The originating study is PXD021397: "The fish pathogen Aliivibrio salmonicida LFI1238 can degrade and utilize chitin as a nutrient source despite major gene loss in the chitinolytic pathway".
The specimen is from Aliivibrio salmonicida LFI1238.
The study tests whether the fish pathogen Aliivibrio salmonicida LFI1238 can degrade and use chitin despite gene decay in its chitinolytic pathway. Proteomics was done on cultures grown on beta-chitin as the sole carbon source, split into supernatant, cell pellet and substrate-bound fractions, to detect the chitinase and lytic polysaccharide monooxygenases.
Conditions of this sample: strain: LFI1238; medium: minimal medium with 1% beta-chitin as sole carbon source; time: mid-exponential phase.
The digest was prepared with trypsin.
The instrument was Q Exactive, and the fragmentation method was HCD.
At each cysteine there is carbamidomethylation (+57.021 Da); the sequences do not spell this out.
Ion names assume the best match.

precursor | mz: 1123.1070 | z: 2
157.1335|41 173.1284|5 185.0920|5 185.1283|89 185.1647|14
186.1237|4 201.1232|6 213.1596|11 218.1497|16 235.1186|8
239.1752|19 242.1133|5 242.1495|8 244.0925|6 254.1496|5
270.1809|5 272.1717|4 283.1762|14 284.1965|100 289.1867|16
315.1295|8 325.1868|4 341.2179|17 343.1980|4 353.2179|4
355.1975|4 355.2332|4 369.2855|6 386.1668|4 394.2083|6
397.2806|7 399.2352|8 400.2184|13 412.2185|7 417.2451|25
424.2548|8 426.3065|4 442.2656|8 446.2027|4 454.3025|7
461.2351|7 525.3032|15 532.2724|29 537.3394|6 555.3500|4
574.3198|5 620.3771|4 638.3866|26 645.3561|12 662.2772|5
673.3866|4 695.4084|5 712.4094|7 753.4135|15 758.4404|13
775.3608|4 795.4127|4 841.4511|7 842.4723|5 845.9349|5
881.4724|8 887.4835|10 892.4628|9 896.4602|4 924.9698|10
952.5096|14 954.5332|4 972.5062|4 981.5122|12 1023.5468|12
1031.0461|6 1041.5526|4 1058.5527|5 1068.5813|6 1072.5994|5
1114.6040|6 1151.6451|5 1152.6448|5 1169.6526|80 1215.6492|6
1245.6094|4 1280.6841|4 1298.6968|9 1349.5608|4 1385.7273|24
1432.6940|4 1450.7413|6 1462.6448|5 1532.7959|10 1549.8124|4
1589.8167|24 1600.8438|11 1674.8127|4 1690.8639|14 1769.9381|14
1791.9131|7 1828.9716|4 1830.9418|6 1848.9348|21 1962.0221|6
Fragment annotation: y2 +AK 218.1497; y3 +A 289.1867; y4 +Q 417.2451; y5 +D 532.2724; y6 +I 645.3561; y7 +L 758.4404; y8 +E 887.4835; y10 +GK 1072.5994; y11 +P 1169.6526; y12 +E 1298.6968; y13 +S 1385.7273; y14 +F 1532.7959; y15 +G 1589.8167; y15^2 795.4127; y16 +T 1690.8639; y16^2 845.9349; y17 +T 1791.9131; y17^2 896.4602; y18 +G 1848.9348; y18^2 924.9698; y19 +I 1962.0221; y19^2 981.5122; y20^2 +V 1031.0461; b2 +AI 185.1283; b3 +V 284.1965; b4 +I 397.2806; b5 +G 454.3025; b6 +T 555.3500; b16 1600.8438; b18 +ID 1828.9716; y2-NH3 201.1232; y4-H2O 399.2352; y4-NH3 400.2184; y11-H2O 1151.6451; y12-H2O 1280.6841; y19-H2O^2 972.5062; b6-H2O 537.3394; b7-H2O 638.3866; b8-H2O 695.4084; b9-H2O 842.4723; b11-H2O 1058.5527; a2 157.1335; a4 369.2855; a5 426.3065; prec-NH3^2 1114.6040; internal IV-CO 185.1647; internal GK 186.1237; internal IV 213.1596; internal DQ 244.0925; internal VIG 270.1809; internal PGK 283.1762; internal DQA 315.1295; internal DQAA 386.1668; internal EPGK 412.2185; internal PGKEL 525.3032; y11-H2O 13C 1152.6448
Proposed sequence: AIVIGTTGFSEPGKELIDQAAK, very strong
Modified residues: none | Elemental formula: C100H165N25O33 | Calculated monoisotopic mass: 2244.2002 Da | Explained intensity: 74% | From protein: 4-hydroxy-tetrahydrodipicolinate reductase (dapB, B6ENC8) | Taxon: Aliivibrio salmonicida